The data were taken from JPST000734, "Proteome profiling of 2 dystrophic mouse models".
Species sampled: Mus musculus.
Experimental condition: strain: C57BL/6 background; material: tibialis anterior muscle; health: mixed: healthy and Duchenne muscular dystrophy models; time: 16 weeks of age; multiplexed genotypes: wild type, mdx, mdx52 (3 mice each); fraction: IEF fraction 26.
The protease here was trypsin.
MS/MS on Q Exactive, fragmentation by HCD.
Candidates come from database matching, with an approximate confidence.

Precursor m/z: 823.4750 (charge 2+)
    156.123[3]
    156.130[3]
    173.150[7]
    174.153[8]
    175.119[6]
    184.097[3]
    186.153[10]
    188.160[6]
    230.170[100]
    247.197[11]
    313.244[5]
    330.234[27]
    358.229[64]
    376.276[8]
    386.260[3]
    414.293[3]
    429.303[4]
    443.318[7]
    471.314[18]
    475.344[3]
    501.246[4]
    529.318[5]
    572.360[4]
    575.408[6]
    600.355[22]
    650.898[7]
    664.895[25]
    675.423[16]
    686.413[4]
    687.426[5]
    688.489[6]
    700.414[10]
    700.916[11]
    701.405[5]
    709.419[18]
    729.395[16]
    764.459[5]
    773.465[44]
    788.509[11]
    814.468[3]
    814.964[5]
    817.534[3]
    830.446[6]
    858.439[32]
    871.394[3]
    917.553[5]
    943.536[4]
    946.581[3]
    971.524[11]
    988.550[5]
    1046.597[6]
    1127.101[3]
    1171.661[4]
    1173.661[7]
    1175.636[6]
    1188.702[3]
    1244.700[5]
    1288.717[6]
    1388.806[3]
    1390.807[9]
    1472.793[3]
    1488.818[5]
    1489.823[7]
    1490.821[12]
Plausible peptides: {"(tmt)-QLEEEIK(succ)AK(tmt)": "good"}
Mods: a TMT 6/10/11-plex tag on the N-terminus, succinylation on K7 and a TMT 6/10/11-plex tag on K9; Formula: C67[13C]8H126N14[15N]2O24; Precursor error: +0.9 ppm; Protein's organism: Mus musculus
Annotation:
    156.123[3] (unassigned)
    156.130[3] (unassigned)
    173.150[7] (unassigned)
    174.153[8] (unassigned)
    175.119[6] (unassigned)
    184.097[3] (unassigned)
    186.153[10] (unassigned)
    188.160[6] (unassigned)
    230.170[100] (whole tag)
    247.197[11] (unassigned)
    313.244[5] (unassigned)
    330.234[27] (a1)
    358.229[64] (b1)
    376.276[8] (y1)
    386.260[3] (unassigned)
    414.293[3] (unassigned)
    429.303[4] (y2-H2O)
    443.318[7] (a2)
    471.314[18] (b2)
    475.344[3] (unassigned)
    501.246[4] (unassigned)
    529.318[5] (unassigned)
    572.360[4] (a3)
    575.408[6] (unassigned)
    600.355[22] (b3)
    650.898[7] (unassigned)
    664.895[25] (unassigned)
    675.423[16] (y3)
    686.413[4] (unassigned)
    687.426[5] (unassigned)
    688.489[6] (unassigned)
    700.414[10] (unassigned)
    700.916[11] (unassigned)
    701.405[5] (a4)
    709.419[18] (unassigned)
    729.395[16] (b4)
    764.459[5] (unassigned)
    773.465[44] (unassigned)
    788.509[11] (y4)
    814.468[3] (precursor-H2O++)
    814.964[5] (precursor-NH3++)
    817.534[3] (unassigned)
    830.446[6] (a5)
    858.439[32] (b5)
    871.394[3] (unassigned)
    917.553[5] (y5)
    943.536[4] (a6)
    946.581[3] (unassigned)
    971.524[11] (b6)
    988.550[5] (unassigned)
    1046.597[6] (y6)
    1127.101[3] (unassigned)
    1171.661[4] (unassigned)
    1173.661[7] (unassigned)
    1175.636[6] (y7)
    1188.702[3] (unassigned)
    1244.700[5] (unassigned)
    1288.717[6] (y8)
    1388.806[3] (unassigned)
    1390.807[9] (unassigned)
    1472.793[3] (unassigned)
    1488.818[5] (unassigned)
    1489.823[7] (unassigned)
    1490.821[12] (unassigned)